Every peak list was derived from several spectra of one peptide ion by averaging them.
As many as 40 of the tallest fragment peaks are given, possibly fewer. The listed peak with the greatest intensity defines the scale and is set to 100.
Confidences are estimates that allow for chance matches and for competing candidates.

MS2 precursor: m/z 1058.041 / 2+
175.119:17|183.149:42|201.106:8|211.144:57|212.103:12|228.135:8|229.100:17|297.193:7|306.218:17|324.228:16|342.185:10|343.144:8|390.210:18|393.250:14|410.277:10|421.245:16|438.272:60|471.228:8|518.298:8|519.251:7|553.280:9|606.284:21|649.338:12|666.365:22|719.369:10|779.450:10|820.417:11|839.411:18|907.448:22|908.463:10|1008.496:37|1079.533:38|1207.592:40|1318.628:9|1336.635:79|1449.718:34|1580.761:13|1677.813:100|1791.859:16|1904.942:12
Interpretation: LPLNPMIEQATSTLSESQR
Posterior probability: 99%
Mods: none; Formula: C89H151N25O32S; Calculated mass: 2114.0678 Da; Explained intensity: 98%; Bond coverage: 16 of 18; Protein: Intermembrane transport protein PqiB (pqiB, P43671); Position in protein: 431-449; Order not shown by the fragments: L1-P2, S17-Q18
Fragment annotation: y1 175.119, a2 183.149, PM-CO internal 201.106, b2 211.144, NP internal 212.103, LN internal 228.135, PM internal 229.100, b3-H2O 306.218, b3 324.228, PMI internal 342.185, NPM internal 343.144, y3 390.210, a4 410.277, b4-NH3 421.245, b4 438.272, PMIE internal 471.228, b5-NH3 518.298, y4 519.251, PLNPM internal 553.280, y5 606.284, b6-NH3 649.338, b6 666.365, y6 719.369, b7 779.450, y7 820.417, y15(2+) 839.411, y8 907.448, y8+i 908.463, y9 1008.496, y10 1079.533, y11 1207.592, y12-H2O 1318.628, y12 1336.635, y13 1449.718, y14 1580.761, y15 1677.813, y16 1791.859, y17 1904.942

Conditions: The sample material stems from Escherichia coli. Peptide fragmentation: HCD.